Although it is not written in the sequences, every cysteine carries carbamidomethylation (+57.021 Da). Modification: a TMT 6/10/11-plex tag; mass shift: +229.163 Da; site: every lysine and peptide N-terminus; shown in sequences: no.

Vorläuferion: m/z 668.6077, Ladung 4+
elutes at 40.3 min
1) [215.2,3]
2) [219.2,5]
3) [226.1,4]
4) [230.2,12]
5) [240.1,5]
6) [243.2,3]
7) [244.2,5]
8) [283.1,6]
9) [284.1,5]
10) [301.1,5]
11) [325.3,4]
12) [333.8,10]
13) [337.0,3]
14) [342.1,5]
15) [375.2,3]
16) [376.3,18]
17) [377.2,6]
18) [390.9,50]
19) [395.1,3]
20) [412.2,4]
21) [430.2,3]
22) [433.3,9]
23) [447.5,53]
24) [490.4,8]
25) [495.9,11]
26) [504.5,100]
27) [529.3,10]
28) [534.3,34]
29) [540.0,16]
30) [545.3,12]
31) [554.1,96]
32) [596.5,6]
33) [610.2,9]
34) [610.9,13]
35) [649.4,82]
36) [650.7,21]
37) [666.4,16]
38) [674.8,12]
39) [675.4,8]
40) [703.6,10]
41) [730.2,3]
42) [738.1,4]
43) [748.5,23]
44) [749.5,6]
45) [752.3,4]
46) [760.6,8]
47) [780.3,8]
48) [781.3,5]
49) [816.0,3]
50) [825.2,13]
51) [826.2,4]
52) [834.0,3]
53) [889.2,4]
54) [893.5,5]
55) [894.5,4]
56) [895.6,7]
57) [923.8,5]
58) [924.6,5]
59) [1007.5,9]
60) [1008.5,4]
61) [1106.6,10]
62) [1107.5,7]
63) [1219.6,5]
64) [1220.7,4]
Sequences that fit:
  LGEHNINVLEGNEQFVDSAK (prob. 0.99)
Mods: only the fixed ones
Precursor mass error: -0.1 ppm
Intensity explained: 74%
Protein match: Anionic trypsin-2 (Prss2, P07146)
Position in protein: 73-92
Order taken from the database: L1-E3, S18-A19
Marked peaks: 333.8 b4++, 376.3 y1+, 377.2 y1+ isotope, 390.9 b5++, 447.5 y2+ or b6++, 504.5 b7++, 529.3 b3+, 534.3 y3+, 554.1 b8++, 610.9 b9++, 649.4 y4+, 666.4 b4+, 674.8 b10++, 703.6 b11++, 748.5 y5+, 749.5 y5+ isotope, 760.6 b12++, 780.3 b5+, 781.3 b5+ isotope, 825.2 b13++, 893.5 b6+, 895.6 y6+, 1007.5 b7+, 1008.5 b7+ isotope, 1106.6 b8+, 1107.5 b8+ isotope, 1219.6 b9+, 1220.7 b9+ isotope

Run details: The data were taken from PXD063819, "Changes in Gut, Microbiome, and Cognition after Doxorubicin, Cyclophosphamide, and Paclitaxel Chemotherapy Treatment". Origin (species): Mus musculus. Protein cleavage by trypsin. Run on Orbitrap Eclipse. Fragment tolerance: 0.5 m/z.